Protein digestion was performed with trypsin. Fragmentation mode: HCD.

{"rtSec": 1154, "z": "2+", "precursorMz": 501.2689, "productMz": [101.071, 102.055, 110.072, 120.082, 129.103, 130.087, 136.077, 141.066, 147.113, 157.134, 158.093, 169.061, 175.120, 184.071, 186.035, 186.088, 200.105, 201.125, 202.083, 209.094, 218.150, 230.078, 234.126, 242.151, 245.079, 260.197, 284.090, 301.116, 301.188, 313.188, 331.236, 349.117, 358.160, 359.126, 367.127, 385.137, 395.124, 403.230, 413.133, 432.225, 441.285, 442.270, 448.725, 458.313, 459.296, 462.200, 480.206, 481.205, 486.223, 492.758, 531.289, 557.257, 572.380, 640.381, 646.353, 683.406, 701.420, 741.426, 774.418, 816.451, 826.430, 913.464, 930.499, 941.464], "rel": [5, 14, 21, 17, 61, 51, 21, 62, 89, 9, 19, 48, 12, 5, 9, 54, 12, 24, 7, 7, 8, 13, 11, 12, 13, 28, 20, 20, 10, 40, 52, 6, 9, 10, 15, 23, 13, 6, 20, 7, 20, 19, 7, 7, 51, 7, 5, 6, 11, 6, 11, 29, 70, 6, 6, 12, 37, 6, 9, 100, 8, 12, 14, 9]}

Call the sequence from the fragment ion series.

In neutral form, the 2+ precursor at m/z 501.2689 has a mass of 1000.523 Da.

y fragments, read from the C-terminus, starting with one water and one proton (19.018):
y1 147.113: +128.095 = K
y2 260.197: +113.084 = L/I
y3 331.236: +71.039 = A
y4 459.296: +128.060 = Q
y5 572.380: +113.084 = L/I
y6 701.420: +129.040 = E
y7 816.451: +115.031 = D
y8 930.499: +114.048 = N
What is left from the last y ion to MH+: 71.03 = A

b series | from N-terminus | start H+ (1.007):
b2 186.088: +185.081 = maybe A + N, or G + Q; order not shown
b3 301.116: +115.028 = D

The peptide comes out as ANDEIQAIK, calculated mass 1000.519 Da. The steps do not tell L from I, so the letters chosen there are not shown by the ladders.

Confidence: high
Annotation: imm(Q) 101.071, imm(E) 102.055, y1-H2O 129.103, y1-NH3 130.087, y1 147.113, a2 158.093, b2-NH3 169.061, b2 186.088, internal QA 200.105, internal ND-CO 202.083, internal ND 230.078, internal IQ 242.151, internal DE 245.079, y2 260.197, b3-NH3 284.090, b3 301.116, internal IQA 313.188, y3 331.236, internal DEI 358.160, b4-NH3 413.133, y4-H2O 441.285, y4-NH3 442.270, y4 459.296, internal DEIQ 486.223, p-NH3++ 492.758, y5 572.380, y6-H2O 683.406, y6 701.420, y7 816.451, y8-NH3 913.464, y8 930.499